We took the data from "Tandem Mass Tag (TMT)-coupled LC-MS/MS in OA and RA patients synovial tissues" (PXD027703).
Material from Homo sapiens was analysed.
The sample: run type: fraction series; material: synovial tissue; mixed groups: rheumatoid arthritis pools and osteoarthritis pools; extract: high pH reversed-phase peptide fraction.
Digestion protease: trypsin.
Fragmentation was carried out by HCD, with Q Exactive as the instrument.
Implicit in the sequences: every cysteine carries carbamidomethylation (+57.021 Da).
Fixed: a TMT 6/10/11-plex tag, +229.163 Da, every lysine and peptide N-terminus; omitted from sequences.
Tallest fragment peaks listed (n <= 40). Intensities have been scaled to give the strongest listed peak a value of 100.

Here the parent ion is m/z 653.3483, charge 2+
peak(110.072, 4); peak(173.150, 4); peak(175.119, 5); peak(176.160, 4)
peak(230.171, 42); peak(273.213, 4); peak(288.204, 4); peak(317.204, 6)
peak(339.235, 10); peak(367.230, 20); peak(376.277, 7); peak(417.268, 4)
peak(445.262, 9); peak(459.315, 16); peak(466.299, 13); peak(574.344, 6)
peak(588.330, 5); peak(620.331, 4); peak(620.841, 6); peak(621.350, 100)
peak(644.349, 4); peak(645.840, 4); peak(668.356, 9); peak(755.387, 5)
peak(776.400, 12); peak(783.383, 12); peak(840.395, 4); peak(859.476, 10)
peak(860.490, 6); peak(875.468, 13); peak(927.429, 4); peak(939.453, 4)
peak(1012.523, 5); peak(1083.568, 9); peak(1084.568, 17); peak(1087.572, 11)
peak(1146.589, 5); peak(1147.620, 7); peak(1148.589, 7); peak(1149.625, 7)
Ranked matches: {"HVSDDM[+15.9949]K": "almost certain"}
Intensity explained: 67%; Protein match: Adenylyl cyclase-associated protein 1 (CAP1, Q01518); Protein positions: 273-279; Residues the ladder does not order: S3-D4
Fragment assignments: 110.072 (Imm-H), 230.171 (cleaved tag), 339.235 (a_1), 367.230 (b_1), 376.277 (y_1), 459.315 (y_2-CH4SO), 466.299 (b_2), 574.344 (y_3-CH4SO), 620.331 (y_3-H2O), 621.350 (parent-CH4SO 2+), 644.349 (parent-H2O 2+), 668.356 (b_4), 755.387 (a_5), 776.400 (y_5-CH4SO), 783.383 (b_5), 840.395 (y_5), 875.468 (y_6-CH4SO), 939.453 (y_6)